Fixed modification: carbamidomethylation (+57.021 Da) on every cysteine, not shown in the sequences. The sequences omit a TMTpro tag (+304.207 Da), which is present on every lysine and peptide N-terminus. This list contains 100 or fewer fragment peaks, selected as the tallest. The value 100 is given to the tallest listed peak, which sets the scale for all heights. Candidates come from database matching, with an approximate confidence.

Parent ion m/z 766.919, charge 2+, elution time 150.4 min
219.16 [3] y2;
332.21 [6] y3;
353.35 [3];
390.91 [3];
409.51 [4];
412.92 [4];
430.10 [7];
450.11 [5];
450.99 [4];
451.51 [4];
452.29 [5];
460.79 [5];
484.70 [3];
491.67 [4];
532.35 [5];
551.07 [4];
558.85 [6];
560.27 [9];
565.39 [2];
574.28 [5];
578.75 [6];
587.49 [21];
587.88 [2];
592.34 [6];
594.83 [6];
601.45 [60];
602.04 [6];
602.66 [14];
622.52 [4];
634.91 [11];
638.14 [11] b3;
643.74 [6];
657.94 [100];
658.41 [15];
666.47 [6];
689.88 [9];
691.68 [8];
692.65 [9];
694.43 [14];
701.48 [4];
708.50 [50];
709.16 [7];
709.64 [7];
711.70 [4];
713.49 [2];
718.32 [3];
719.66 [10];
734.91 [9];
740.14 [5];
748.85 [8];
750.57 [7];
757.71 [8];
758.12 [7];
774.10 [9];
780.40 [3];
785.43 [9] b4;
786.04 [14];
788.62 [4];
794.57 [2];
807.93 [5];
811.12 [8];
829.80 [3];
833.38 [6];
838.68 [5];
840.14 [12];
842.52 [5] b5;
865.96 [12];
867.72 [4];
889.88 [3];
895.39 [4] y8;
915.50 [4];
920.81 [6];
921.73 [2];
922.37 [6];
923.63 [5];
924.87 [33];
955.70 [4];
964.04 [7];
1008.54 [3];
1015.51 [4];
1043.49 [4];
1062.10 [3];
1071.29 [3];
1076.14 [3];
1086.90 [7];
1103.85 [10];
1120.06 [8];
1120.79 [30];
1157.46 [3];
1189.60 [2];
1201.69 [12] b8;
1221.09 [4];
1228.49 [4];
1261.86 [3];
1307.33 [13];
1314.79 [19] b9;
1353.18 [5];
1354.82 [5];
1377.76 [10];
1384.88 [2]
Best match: SVFFGPDFITV
Match probability: 70%
Could also be: n/a
Precursor neutral mass: 1531.823 Da

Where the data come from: The origin of the sample is Mus musculus. Half retinas extracted in methanol:acetonitrile:water, protein pellets resolubilized, reduced, alkylated, trypsin digested, C18 cleaned, TMTpro 16-plex labelled with pooled carrier; nanoLC 180 min on Orbitrap Eclipse with FAIMS, SPS MS3 real-time search, positive mode. Cleavage enzyme: trypsin. Fragment spectra were generated by CID and measured on Orbitrap Eclipse. Expect fragment mass errors of up to 0.5 m/z.